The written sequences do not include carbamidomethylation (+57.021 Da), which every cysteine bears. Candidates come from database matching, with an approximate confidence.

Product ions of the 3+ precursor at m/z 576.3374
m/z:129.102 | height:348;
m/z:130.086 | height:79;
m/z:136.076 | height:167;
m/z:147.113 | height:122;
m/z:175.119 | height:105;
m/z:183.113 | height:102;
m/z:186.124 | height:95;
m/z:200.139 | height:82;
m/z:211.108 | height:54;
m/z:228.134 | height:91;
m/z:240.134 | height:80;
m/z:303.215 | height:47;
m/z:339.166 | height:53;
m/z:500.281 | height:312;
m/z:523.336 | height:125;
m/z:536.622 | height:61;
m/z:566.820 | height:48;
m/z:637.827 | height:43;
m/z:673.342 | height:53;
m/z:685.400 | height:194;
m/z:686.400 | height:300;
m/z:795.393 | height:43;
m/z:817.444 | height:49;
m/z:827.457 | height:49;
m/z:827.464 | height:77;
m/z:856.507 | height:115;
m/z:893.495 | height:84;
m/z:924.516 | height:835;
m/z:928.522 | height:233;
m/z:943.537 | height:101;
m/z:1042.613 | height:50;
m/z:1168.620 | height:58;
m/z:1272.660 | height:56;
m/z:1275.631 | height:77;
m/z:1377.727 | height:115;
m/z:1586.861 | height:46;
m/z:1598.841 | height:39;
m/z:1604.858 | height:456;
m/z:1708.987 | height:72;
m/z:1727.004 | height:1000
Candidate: RPAVVYIGSVGKPVER (secure, 99%)
Modified residues: none | Molecular formula: C78H131N23O21 | Theoretical neutral mass: 1725.9890 Da | Explained intensity: 44% | Backbone bonds with an ion: 8 of 15 | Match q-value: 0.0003 | Species: Nematostella vectensis | Observed mass: 1725.990 Da
Peaks accounted for: 136.076 is immonium Y, 175.119 is y1, 500.281 is y4, 523.336 is b5, 685.400 is y6, 686.400 is b6, 856.507 is b8, 928.522 is y9, 943.537 is b9, 1042.613 is b10, 1727.004 is prec

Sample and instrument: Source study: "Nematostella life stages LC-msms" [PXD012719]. Organism: Nematostella vectensis. The proteins underwent trypsin digestion. The spectra were recorded on Q Exactive. Charge deconvolution was applied to those fragments whose charge was readable.